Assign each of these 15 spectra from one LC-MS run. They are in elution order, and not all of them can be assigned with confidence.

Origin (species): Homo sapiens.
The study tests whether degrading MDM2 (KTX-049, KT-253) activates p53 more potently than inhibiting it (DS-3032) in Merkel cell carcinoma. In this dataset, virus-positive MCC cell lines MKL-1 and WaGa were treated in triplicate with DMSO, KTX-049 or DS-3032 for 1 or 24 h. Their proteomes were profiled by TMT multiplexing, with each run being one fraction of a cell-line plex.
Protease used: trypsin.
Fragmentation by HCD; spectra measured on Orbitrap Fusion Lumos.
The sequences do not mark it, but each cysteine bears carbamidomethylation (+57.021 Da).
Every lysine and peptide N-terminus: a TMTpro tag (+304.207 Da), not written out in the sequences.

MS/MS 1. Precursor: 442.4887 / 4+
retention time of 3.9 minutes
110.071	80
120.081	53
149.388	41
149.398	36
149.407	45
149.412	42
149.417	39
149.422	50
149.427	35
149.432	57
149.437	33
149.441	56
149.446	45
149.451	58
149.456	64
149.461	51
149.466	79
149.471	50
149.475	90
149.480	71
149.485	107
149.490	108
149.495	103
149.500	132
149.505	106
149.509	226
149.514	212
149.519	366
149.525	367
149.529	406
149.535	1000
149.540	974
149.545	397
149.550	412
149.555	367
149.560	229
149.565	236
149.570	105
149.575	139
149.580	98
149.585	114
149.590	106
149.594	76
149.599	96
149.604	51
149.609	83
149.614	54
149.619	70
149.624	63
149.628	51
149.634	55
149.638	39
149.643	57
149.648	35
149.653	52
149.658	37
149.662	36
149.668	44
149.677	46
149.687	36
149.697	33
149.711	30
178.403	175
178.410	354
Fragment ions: no assignments
Likeliest peptide: no reliable match

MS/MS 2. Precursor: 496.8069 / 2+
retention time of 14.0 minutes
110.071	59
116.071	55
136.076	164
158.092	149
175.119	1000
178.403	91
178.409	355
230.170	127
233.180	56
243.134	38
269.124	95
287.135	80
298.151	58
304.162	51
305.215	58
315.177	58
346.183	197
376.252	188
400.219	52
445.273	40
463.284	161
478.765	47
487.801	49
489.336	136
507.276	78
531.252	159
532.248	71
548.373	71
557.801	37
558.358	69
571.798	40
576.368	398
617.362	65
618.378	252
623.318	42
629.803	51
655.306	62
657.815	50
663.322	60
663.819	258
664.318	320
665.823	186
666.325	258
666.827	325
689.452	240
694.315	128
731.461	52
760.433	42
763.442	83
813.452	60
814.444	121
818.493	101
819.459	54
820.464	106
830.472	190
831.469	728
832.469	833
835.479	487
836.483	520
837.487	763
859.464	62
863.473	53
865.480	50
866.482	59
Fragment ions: no assignments
Likeliest peptide: unknown

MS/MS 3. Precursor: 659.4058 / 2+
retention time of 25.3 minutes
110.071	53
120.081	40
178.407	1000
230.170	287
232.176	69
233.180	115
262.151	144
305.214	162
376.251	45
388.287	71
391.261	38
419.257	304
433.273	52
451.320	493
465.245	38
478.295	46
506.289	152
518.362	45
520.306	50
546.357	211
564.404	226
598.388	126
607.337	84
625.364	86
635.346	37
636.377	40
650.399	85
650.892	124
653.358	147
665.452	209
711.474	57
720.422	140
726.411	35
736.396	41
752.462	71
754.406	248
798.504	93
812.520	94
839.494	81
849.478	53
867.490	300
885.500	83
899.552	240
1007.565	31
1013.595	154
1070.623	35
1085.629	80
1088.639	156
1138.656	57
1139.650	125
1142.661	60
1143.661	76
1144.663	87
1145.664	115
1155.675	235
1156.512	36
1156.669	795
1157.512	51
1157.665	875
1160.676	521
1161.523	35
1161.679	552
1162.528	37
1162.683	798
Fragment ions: 451.320 (y(1) +K), 564.404 (y(2) +I), 665.452 (y(3) +T), 812.520 (y(4) +F), 899.552 (y(5) +S), 419.257 (b(2) +GG), 506.289 (b(3) +S), 653.358 (b(4) +F), 754.406 (b(5) +T), 867.490 (b(6) +I), 635.346 (b(4)-H2O), 736.396 (b(5)-H2O), 849.478 (b(6)-H2O), 391.261 (a(2)), 478.295 (a(3)), 625.364 (a(4)), 726.411 (a(5)), 839.494 (a(6)), 650.399 (precursor-H2O^2), 650.892 (precursor-NH3^2), 120.081 (Imm-F), 305.214 (intact tag)
Likeliest peptide: GGSFTIK - less likely, 30%

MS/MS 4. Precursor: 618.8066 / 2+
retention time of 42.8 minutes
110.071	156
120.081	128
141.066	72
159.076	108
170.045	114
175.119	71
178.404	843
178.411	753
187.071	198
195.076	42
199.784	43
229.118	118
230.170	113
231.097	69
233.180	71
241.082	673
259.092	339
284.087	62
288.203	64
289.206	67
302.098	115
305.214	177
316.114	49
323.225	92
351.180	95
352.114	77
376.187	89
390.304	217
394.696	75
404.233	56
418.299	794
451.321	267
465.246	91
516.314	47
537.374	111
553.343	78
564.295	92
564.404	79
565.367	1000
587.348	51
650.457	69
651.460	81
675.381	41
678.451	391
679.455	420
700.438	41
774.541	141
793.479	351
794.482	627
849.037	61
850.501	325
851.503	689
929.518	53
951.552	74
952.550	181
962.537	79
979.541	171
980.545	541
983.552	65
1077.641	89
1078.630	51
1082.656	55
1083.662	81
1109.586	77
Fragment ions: no assignments
Likeliest peptide: not identified

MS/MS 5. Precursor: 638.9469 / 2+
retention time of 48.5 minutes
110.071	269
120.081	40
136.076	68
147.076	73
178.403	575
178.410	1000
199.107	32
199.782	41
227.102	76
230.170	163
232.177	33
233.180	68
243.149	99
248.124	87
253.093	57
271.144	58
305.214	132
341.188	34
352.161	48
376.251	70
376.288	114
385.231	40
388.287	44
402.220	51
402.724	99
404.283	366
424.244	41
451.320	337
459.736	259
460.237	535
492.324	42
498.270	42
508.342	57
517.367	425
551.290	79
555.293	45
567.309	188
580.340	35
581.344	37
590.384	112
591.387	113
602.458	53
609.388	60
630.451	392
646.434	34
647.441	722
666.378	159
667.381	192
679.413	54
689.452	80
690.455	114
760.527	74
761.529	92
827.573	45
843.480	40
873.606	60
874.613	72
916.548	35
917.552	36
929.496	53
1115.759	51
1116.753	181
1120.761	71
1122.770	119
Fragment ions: no assignments
Likeliest peptide: no reliable match

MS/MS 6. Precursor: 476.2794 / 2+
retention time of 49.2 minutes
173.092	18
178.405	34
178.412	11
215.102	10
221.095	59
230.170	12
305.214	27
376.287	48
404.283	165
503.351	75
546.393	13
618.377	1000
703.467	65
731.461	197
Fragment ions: no assignments
Likeliest peptide: no reliable match

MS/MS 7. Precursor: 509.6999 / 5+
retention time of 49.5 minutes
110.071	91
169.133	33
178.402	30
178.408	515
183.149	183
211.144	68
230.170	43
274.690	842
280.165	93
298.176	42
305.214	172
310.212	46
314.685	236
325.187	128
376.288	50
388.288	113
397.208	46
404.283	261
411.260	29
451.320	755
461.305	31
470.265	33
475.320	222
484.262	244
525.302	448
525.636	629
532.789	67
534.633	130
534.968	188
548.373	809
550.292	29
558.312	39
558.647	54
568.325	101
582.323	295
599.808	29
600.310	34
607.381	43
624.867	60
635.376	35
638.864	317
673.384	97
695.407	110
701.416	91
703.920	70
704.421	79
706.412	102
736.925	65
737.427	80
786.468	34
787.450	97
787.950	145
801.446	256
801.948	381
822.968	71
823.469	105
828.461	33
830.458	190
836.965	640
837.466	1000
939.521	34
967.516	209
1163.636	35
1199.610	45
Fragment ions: no assignments
Likeliest peptide: none found

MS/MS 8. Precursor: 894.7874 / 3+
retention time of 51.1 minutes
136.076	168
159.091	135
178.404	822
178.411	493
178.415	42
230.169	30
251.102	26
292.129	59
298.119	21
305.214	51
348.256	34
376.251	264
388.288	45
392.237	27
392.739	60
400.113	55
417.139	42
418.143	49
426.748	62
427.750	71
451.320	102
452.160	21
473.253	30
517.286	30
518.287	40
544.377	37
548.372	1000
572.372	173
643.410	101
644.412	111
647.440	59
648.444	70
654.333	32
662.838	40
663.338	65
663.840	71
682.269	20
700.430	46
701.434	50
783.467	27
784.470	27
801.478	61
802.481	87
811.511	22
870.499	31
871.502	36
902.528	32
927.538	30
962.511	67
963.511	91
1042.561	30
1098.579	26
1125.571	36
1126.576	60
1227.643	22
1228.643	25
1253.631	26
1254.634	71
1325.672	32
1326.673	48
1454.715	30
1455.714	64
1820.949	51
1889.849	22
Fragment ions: no assignments
Likeliest peptide: unknown

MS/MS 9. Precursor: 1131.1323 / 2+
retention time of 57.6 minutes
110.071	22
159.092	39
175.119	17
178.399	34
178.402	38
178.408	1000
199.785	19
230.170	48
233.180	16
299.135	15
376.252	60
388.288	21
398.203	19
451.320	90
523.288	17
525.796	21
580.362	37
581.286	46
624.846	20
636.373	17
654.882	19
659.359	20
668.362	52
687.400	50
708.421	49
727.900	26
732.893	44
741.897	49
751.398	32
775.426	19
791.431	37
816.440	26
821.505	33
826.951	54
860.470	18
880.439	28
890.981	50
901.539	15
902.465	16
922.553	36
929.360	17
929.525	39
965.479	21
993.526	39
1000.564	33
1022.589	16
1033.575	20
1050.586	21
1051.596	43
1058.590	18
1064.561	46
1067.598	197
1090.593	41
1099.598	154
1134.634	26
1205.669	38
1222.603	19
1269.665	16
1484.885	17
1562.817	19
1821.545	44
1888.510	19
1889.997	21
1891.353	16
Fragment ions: no assignments
Likeliest peptide: unassigned
Some peaks fit a peptide that may have been co-isolated: AM[+15.9949]LDELAM[+15.9949]ETLQEK, 2+, precursor 1131.60. Ions: 451.320 (y(1)), 523.288 (b(2)), 580.362 (y(2)), 636.373 (b(3)), 708.421 (y(3)), 751.398 (b(4)), 821.505 (y(4)), 880.439 (b(5)), 922.553 (y(5)), 993.526 (b(6)), 1051.596 (y(6)), 1064.561 (b(7)), 1269.665 (y(8))

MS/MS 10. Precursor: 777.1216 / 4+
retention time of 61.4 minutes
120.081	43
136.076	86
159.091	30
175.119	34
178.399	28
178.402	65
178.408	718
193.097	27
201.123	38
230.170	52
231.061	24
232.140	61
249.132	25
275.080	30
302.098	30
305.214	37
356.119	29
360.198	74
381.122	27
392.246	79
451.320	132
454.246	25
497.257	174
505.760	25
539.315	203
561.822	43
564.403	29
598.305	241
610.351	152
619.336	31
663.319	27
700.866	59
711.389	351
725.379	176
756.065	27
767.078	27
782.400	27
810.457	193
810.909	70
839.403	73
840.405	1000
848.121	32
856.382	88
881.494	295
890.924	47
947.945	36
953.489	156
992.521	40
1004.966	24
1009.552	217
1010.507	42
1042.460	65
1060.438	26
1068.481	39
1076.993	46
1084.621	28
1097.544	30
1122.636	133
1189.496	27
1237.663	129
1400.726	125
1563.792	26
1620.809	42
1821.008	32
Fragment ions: no assignments
Likeliest peptide: unassigned

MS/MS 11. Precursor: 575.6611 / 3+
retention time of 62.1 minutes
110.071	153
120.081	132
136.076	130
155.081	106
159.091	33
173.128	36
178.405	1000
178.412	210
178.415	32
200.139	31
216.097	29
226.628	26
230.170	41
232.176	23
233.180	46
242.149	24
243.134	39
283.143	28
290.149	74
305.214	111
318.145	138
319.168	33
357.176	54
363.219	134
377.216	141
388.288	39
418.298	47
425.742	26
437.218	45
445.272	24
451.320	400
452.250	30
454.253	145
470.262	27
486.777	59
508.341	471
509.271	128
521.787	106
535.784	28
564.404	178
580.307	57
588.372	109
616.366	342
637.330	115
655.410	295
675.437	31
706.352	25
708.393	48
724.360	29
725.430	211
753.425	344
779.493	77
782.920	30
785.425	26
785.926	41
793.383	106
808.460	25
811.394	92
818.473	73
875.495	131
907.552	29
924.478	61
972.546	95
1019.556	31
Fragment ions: no assignments
Likeliest peptide: unidentified

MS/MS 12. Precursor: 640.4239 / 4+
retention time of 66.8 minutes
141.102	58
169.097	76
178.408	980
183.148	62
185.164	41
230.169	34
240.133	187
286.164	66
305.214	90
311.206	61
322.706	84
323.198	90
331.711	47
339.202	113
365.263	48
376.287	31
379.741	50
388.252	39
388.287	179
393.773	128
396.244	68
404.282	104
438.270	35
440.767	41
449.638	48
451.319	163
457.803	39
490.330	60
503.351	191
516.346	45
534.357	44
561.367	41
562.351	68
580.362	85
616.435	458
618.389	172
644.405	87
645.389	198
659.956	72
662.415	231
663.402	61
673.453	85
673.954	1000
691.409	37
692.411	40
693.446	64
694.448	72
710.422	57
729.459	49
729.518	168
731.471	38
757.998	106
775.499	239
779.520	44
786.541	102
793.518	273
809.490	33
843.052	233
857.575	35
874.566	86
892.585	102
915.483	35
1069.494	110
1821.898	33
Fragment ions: no assignments
Likeliest peptide: not identified

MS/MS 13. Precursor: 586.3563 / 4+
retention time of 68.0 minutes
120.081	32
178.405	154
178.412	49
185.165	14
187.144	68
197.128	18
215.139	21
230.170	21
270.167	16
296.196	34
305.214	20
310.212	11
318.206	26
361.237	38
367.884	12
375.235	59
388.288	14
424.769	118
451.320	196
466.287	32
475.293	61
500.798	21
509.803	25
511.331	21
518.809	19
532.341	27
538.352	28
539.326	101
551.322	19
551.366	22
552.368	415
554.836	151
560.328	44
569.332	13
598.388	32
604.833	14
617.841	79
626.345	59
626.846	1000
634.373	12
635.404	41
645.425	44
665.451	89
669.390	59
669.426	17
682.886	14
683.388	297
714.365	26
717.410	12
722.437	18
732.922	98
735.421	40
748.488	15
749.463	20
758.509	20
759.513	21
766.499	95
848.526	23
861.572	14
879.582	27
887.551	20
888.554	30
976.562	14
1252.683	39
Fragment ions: no assignments
Likeliest peptide: no reliable match

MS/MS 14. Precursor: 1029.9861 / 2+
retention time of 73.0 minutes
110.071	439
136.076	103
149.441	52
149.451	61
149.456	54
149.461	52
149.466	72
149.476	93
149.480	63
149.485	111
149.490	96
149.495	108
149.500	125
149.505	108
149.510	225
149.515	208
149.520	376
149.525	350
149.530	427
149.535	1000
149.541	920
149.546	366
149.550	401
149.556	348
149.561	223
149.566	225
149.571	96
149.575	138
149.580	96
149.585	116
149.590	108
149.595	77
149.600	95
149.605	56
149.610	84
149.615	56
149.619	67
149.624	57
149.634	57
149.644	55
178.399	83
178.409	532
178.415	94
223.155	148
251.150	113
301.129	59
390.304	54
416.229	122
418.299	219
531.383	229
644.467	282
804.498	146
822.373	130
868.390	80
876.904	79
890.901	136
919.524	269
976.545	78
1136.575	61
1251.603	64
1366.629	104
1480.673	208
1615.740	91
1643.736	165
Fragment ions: no assignments
Likeliest peptide: unassigned

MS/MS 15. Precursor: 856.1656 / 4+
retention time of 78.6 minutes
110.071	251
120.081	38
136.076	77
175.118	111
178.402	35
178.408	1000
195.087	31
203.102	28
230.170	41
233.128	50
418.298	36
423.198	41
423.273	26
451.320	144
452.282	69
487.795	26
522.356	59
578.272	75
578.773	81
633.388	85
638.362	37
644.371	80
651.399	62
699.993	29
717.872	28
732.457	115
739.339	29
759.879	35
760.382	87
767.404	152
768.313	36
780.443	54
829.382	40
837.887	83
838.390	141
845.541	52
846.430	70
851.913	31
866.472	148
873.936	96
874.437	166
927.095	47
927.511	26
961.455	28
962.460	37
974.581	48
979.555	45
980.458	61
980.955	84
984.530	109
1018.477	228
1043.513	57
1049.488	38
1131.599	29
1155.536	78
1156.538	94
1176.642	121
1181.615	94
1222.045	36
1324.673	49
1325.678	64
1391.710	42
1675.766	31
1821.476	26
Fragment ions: no assignments
Likeliest peptide: none found